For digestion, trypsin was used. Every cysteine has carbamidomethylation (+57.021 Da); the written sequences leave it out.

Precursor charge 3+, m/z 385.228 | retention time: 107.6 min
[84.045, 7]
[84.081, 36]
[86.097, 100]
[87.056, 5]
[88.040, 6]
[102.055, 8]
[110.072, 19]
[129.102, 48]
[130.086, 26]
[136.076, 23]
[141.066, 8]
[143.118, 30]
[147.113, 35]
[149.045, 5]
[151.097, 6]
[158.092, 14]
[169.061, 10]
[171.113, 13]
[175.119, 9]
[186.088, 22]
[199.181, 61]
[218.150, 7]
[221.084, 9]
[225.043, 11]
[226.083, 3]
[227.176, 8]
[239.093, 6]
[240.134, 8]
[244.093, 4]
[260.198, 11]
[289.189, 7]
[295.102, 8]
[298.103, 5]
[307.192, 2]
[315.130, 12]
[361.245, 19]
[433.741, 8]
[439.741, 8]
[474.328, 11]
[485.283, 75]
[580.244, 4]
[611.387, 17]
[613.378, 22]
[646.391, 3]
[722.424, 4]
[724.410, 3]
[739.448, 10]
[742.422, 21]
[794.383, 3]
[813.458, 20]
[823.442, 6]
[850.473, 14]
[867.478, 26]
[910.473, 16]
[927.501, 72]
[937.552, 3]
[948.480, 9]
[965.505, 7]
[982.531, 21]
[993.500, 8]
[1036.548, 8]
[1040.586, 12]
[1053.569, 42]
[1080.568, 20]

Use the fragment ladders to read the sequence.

A neutral mass of 1152.662 Da follows from the precursor at m/z 385.228 with charge 3+.

The y-ion series, read from the C-terminus, with a start of 19.018 (water plus a proton):
y1 175.119: +156.101 = R
y? 485.283: +310.164 = unidentified residues
y? 613.378: +128.095 = K
y? 742.422: +129.044 = E
y? 813.458: +71.036 = A
y? 927.501: +114.043 = N
y? 1040.586: +113.085 = L/I
Mass difference, last y ion to MH+: 113.08 = L/I

From these steps alone: LLNAEK<310.164>R. I and L are not distinguished.

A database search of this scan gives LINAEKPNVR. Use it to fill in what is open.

310.164 Da is PNV, whose residues add up to 310.164.
Peptide mass: 1152.662 Da (calculated).

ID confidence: confident
Assignments: 84.045 (immonium E-H2O), 84.081 (immonium K-NH3), 86.097 (immonium L/I), 87.056 (immonium N), 102.055 (immonium E), 158.092 (y1-NH3), 175.119 (y1), 186.088 (internal NA), 199.181 (a2), 227.176 (b2), 307.192 (y5 2+), 315.130 (internal NAE), 485.283 (y4), 613.378 (y5), 724.410 (y6-H2O), 742.422 (y6), 813.458 (y7), 910.473 (y8-NH3), 927.501 (y8), 1040.586 (y9)